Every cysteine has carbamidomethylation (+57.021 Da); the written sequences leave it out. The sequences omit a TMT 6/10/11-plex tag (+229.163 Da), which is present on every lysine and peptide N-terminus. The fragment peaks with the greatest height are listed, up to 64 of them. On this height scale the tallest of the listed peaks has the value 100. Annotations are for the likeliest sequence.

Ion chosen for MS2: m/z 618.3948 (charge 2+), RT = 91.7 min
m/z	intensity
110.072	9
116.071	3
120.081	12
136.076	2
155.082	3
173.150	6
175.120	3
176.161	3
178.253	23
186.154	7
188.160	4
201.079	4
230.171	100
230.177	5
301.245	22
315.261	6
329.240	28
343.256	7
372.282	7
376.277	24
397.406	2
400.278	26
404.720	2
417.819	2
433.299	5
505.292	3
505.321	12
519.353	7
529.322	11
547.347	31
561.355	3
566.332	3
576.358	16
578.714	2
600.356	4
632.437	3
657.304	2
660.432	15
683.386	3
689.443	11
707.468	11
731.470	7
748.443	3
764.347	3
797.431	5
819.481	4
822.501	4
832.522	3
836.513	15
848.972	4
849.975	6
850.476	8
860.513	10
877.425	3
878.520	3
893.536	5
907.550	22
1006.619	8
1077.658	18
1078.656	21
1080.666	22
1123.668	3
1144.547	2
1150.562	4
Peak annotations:
- 376.28: y1 +K
- 505.32: y2 +E
- 576.36: y3 +A
- 689.44: y4 +L
- 836.51: y5 +F
- 907.55: y6 +A
- 329.24: b1 +V
- 400.28: b2 +A
- 547.35: b3 +F
- 660.43: b4 +L
- 731.47: b5 +A
- 860.51: b6 +E
- 819.48: y5-NH3
- 301.25: a1
- 372.28: a2
- 519.35: a3
- 632.44: a4
- 832.52: a6
- 120.08: imm. F
- 230.17: intact tag
Candidate: VAFLAEK - 99%
Chemical formula: C53[13C]8H100N10[15N]2O14; Theoretical neutral mass: 1234.7691 Da; Mass error: +4.8 ppm; Matched intensity: 59%; Cleavages seen: 6 of 6; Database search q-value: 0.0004; Protein: Glyceraldehyde-3-phosphate dehydrogenase (Dhaf_2756, B8FWG9); Residues: 73-79; Precursor neutral mass: 1234.775 Da; Residues the ladder does not order: none

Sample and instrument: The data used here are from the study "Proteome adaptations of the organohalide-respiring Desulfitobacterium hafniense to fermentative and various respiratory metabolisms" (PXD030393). The sample under study is from Desulfitobacterium hafniense DCB-2. Conditions of this sample: strain: DCB-2; material: cells; extract: OFF-Gel peptide fraction; fraction: 04. The digest was prepared with trypsin. MS2 spectra: HCD, acquired on Orbitrap Fusion Lumos.